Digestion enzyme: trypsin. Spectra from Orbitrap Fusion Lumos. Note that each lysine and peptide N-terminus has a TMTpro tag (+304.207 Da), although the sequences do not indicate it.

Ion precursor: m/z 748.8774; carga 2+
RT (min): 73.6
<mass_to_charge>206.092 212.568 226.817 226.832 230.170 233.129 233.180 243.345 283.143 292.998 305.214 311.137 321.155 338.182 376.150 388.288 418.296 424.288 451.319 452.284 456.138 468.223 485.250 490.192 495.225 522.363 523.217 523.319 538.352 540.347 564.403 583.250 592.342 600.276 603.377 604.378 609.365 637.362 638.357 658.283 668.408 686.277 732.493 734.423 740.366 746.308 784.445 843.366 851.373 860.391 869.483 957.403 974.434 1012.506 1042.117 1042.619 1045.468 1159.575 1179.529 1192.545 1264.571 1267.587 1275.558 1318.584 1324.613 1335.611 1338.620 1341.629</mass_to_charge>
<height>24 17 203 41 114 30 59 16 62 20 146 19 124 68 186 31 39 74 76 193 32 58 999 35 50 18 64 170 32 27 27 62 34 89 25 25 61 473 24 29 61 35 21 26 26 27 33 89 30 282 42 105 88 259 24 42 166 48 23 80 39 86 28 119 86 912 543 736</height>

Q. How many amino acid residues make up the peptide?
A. Peptide length = 9 residues.

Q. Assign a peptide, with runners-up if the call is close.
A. FANPYDFYR (0.99)

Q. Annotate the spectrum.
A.
m/z 283.143: int(FY-CO)
m/z 305.214: whole tag
m/z 311.137: int(FY)
m/z 321.155: y2-NH3
m/z 338.182: y2
m/z 376.150: int(PYD)
m/z 424.288: a1
m/z 452.284: b1
m/z 468.223: y3-NH3
m/z 485.250: y3
m/z 490.192: int(NPYD)
m/z 523.217: int(PYDF)
m/z 523.319: b2
m/z 583.250: y4-NH3
m/z 600.276: y4
m/z 609.365: a3
m/z 637.362: b3
m/z 686.277: int(PYDFY)
m/z 734.423: b4
m/z 740.366: prec-NH3++
m/z 746.308: y5-NH3
m/z 843.366: y6-NH3
m/z 860.391: y6
m/z 957.403: y7-NH3
m/z 974.434: y7
m/z 1012.506: b6
m/z 1045.468: y8
m/z 1159.575: b7

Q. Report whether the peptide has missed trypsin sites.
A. None.

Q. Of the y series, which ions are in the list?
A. y2, y3, y4, y6, y7 and y8.